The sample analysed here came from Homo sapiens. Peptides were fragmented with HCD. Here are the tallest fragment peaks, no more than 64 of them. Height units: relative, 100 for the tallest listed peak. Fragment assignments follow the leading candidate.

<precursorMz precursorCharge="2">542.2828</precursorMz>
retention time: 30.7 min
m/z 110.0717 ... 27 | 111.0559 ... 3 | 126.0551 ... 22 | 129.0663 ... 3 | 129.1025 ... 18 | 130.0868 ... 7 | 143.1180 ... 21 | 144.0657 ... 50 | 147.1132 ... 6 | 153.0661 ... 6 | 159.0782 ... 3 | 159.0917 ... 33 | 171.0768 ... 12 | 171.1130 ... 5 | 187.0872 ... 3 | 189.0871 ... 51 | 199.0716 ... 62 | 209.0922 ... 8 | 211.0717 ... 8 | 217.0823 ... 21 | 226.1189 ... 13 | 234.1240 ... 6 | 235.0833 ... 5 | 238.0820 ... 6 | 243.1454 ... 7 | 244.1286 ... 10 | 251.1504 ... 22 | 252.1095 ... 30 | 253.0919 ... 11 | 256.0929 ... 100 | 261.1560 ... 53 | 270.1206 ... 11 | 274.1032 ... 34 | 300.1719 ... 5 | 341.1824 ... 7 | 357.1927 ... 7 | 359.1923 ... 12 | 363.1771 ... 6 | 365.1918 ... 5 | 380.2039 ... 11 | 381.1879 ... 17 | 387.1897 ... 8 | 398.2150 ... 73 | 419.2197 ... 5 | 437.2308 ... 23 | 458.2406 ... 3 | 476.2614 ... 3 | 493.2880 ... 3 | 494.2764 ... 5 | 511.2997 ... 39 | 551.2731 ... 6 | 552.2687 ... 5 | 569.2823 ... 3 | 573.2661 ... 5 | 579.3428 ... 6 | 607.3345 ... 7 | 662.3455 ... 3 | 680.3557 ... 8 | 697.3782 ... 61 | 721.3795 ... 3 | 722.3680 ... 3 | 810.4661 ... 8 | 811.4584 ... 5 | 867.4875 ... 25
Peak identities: y1 +K = 147.1132, y2 +N = 261.1560, y3 +H = 398.2150, y4 +L = 511.2997, y5 +W = 697.3782, y6 +L = 810.4661, y7 +G = 867.4875, b2 +DT = 217.0823, b3 +G = 274.1032, b4 +L = 387.1897, b5 +W = 573.2661, y1-18 = 129.1025, y1-17 = 130.0868, y2-18 = 243.1454, y2-17 = 244.1286, y3-18 = 380.2039, y3-17 = 381.1879, y4-18 = 493.2880, y4-17 = 494.2764, y5-17 = 680.3557, y8-17^2+ = 476.2614, b2-18 = 199.0716, b3-18 = 256.0929, a2 = 189.0871, a4 = 359.1923, internal GL-28 = 143.1180, internal TG = 159.0782, internal GL = 171.1130, internal LH = 251.1504, internal HN = 252.1095, internal LW = 300.1719, internal GLW = 357.1927, internal LHN = 365.1918, internal WLH = 437.2308, internal TGLW = 458.2406, internal WLHN = 551.2731, immonium H = 110.0717, immonium W = 159.0917
Plausible peptides: {"DTGLWLHNK": "99%"}
PTMs: none | Chemical formula: C49H74N14O14 | Monoisotopic mass: 1082.5509 Da | Precursor error: +0.1 ppm | Cleavages seen: 7 of 8 | Species: Homo sapiens